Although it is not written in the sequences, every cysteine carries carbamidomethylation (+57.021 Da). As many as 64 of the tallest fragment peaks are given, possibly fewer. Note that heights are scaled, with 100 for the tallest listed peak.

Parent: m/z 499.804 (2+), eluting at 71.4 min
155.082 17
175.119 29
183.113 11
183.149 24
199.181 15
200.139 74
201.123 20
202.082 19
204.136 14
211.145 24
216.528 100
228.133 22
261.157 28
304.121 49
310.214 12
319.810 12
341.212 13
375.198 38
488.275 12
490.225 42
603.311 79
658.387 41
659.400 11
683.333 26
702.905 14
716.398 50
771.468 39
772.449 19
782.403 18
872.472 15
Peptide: NLLGLALER (0.95)
Formula: C44H79N13O13; Calculated mass: 997.5920 Da; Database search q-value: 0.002; Protein's organism: Bos taurus
Ion assignments: a2+ at 200.139 | y6+ at 658.387 | y7+ at 771.468 | y1+ at 175.119 | b2+ at 228.133 | b3+ at 341.212 | y4+ at 488.275

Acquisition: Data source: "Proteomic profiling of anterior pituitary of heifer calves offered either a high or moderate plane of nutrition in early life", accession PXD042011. The sample was sourced from Bos taurus. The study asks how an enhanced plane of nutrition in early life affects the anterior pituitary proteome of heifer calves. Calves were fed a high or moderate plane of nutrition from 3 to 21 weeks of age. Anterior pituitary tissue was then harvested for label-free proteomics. The digestion used trypsin. The fragmentation method was HCD, and the measurements were made on Q Exactive HF.